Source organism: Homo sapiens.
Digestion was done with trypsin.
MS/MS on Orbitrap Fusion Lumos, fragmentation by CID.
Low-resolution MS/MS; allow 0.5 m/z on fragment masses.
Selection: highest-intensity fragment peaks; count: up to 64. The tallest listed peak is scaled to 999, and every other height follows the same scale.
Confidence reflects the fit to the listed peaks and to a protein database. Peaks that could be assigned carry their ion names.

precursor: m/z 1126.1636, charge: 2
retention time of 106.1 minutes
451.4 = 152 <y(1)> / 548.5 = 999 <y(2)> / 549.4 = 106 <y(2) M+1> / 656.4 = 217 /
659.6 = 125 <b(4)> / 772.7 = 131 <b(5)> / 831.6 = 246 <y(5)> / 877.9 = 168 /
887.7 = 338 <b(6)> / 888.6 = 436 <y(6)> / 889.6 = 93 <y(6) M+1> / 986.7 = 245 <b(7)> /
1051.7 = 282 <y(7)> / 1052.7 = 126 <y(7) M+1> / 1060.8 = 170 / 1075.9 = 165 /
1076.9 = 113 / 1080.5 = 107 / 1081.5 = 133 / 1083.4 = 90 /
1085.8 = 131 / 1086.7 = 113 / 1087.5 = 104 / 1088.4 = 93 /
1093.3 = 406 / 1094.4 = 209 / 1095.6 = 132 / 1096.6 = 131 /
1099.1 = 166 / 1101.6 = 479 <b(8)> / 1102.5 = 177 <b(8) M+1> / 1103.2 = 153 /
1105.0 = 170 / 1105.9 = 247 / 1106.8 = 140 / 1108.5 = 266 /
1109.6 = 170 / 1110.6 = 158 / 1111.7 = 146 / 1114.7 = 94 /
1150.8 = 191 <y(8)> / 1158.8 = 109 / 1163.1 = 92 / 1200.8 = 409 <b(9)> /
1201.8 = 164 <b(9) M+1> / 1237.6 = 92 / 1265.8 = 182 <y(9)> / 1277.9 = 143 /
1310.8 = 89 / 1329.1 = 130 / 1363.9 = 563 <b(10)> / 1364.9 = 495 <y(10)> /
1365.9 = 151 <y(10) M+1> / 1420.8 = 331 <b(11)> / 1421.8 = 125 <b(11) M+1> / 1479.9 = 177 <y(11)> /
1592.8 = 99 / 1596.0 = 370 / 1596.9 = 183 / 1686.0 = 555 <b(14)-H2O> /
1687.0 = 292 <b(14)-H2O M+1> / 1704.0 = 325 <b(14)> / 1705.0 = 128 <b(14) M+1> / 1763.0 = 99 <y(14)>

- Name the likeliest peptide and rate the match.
  1) (+304.21)-AIGLLDVDVYGPSVPK(+304.21) [very high]

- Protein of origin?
  Iron-sulfur cluster transfer protein NUBPL (NUBPL, Q8TB37), residues 100 to 115.

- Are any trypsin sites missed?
  Count: 0.